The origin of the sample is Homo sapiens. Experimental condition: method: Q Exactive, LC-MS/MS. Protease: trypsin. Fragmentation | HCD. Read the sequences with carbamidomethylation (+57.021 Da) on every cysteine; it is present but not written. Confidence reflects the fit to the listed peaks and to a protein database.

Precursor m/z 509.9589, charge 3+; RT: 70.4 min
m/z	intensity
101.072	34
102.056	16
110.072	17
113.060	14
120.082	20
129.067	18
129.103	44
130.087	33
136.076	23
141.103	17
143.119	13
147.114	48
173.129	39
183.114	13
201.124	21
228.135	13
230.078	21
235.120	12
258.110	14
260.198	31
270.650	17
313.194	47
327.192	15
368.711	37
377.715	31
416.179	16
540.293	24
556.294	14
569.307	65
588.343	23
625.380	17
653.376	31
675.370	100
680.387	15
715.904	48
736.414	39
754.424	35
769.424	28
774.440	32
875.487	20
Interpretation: PAGRGTITVSAQELK
Match probability: 99%
Monoisotopic mass: 1526.8417 Da; Error: +8.6 ppm; Share of listed intensity explained: 74%; Bonds covered: 9 of 14; Protein match: Copine-1 (CPNE1, Q99829); Location: 121-135; Measured neutral mass: 1526.855 Da; Order taken from the database: G3-T6, A11-E13
Peaks accounted for:
147.11  y1
260.20  y2
588.34  y5
675.37  y6
774.44  y7
875.49  y8
680.39  y13++
715.90  y14++
540.29  b6
270.65  b6++
653.38  b7
327.19  b7++
754.42  b8
377.72  b8++
129.10  y1-H2O
130.09  y1-NH3
736.41  b8-H2O
368.71  b8-H2O++
141.10  a2
625.38  a7
129.07  int. AG
173.13  int. TV-CO
183.11  int. TV-H2O
201.12  int. TV
258.11  int. QE
416.18  int. SAQE
101.07  imm Q
102.06  imm E